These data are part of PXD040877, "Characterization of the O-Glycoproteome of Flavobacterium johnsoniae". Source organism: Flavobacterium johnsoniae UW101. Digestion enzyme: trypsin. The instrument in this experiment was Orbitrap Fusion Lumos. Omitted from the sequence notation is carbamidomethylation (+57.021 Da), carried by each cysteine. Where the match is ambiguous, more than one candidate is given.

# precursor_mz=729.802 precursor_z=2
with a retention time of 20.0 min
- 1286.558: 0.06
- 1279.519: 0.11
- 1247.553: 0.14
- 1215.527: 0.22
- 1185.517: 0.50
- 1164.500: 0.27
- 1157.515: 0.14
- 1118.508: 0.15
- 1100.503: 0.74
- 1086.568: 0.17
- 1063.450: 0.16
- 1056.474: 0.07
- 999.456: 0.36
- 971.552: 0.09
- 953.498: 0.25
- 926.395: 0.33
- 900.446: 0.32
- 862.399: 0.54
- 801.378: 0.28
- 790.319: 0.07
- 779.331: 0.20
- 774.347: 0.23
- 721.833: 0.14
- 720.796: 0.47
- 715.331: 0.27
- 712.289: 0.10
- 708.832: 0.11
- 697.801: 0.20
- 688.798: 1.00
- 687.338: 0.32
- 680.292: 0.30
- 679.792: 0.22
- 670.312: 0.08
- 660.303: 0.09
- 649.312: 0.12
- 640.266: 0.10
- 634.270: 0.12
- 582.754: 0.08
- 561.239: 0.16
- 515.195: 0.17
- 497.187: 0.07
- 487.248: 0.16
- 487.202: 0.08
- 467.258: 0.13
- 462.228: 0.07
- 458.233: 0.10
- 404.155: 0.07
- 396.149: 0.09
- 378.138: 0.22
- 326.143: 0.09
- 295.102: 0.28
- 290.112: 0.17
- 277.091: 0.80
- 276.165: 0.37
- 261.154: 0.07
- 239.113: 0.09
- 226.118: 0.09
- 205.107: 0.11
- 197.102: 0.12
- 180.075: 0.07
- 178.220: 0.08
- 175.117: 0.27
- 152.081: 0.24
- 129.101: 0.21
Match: [Acetyl]-HDTHFQEEM[Oxidation]AR - high, 85%; or none of these - very low, 15%
Formula: C60H87N19O22S
Calculated monoisotopic mass: 1457.5994 Da
Bond coverage: 7 of 10
Protein's organism: Flavobacterium johnsoniae
Neutral mass: 1457.589 Da
Order taken from the database: E7-A10
Ion assignments: 152.08 = a1 | 175.12 = y1 | 180.08 = b1 | 277.09 = b2-18 | 295.10 = b2 | 326.14 = y5^2 | 378.14 = b3-18 | 396.15 = b3 | 458.23 = y4-64 | 515.20 = b4-18 | 582.75 = y9^2 | 640.27 = y10^2 | 697.80 = p-64^2 | 715.33 = y6-64 | 720.80 = p-18^2 | 779.33 = y6 | 790.32 = b6-18 | 862.40 = y7-64 | 926.40 = y7 | 999.46 = y8-64 | 1063.45 = y8 | 1100.50 = y9-64 | 1164.50 = y9 | 1215.53 = y10-64 | 1279.52 = y10